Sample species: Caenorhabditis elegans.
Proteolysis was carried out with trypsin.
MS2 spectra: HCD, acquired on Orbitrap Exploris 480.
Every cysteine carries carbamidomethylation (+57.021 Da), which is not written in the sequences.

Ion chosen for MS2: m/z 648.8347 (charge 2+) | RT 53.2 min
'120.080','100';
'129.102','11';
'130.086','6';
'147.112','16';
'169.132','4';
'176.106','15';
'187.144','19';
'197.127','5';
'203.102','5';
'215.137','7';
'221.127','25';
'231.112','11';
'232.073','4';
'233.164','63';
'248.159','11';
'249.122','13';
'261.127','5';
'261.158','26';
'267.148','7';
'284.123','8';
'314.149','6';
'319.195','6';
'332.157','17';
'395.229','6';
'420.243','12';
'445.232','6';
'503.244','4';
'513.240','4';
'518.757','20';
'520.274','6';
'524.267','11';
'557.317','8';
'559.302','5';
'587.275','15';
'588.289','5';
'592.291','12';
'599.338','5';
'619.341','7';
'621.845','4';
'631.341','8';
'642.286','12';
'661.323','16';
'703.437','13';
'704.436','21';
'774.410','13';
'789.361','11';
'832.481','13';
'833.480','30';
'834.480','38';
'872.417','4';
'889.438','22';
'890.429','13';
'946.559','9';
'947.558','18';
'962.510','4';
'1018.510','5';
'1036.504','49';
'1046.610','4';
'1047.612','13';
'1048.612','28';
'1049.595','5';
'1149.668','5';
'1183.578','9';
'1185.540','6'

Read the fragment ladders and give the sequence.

Taking the precursor at m/z 648.8347 with its charge of 2+, we get a neutral mass of 1295.655 Da.

y-ion ladder, read starting at the C-terminus, from H2O plus a proton (19.018):
y1 147.112: +128.094 = K
y2 248.159: +101.047 = T
y3 395.229: +147.070 = F
y4 524.267: +129.038 = E
y5 661.323: +137.056 = H
y6 774.410: +113.087 = L/I
y7 889.438: +115.028 = D
y8 1036.504: +147.066 = F
y9 1183.578: +147.074 = F
How far from the last y ion to MH+? 113.08 = L/I

The spectrum is assigned to LFFDLHEFTK, calculated mass 1295.655 Da. Caveat: nothing in these steps tells L from I.

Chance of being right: 99%
Ion assignments: {"120.080": "Imm-F", "129.102": "y1-H2O", "130.086": "y1-NH3", "147.112": "y1", "221.127": "int(FT-CO)", "231.112": "int(FT-H2O)", "233.164": "a2", "248.159": "y2", "249.122": "int(FT)", "261.158": "b2", "395.229": "y3", "513.240": "int(FDLH)", "518.757": "y8^2", "524.267": "y4", "592.291": "y9^2", "661.323": "y5", "774.410": "y6", "872.417": "y7-NH3", "889.438": "y7", "1036.504": "y8", "1183.578": "y9"}